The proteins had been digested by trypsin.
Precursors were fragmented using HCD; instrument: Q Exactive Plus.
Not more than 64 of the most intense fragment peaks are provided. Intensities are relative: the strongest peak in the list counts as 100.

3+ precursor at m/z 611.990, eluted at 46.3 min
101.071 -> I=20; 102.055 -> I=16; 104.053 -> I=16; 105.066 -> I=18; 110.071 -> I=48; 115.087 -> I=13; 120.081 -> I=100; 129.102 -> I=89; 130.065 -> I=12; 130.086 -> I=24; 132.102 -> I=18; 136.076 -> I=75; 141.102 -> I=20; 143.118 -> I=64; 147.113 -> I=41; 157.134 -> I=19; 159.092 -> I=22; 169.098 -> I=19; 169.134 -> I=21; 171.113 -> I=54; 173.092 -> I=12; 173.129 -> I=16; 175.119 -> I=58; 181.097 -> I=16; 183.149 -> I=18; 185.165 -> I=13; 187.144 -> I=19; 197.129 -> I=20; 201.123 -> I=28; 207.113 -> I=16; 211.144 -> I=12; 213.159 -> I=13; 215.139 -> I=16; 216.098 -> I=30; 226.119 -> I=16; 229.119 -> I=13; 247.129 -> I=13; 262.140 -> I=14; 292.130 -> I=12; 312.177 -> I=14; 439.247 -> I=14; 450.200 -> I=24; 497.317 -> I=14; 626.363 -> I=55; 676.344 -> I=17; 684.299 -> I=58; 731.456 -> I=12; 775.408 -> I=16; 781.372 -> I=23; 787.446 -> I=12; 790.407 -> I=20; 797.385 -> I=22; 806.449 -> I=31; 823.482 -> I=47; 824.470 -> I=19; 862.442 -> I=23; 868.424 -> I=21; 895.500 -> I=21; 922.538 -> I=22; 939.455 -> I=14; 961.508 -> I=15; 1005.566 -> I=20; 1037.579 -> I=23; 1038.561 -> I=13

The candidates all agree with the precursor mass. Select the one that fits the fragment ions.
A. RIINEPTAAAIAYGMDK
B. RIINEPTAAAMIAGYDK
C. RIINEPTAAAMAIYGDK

Choose A, RIINEPTAAAIAYGMDK. The matched b and y ions number 12 for A, 10 for B and 10 for C.

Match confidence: almost certain
Interpreted peaks:
y1: 147.113
y2: 262.140
y4: 450.200
y6: 684.299
y7: 797.385
y8: 868.424
y9: 939.455
b4: 497.317
b5: 626.363
b7: 824.470
b8: 895.500
b10: 1037.579
y1-H2O: 129.102
y1-NH3: 130.086
b7-H2O: 806.449
b8-H2O++: 439.247
int. AYG: 292.130
imm E: 102.055
imm M: 104.053
imm Y: 136.076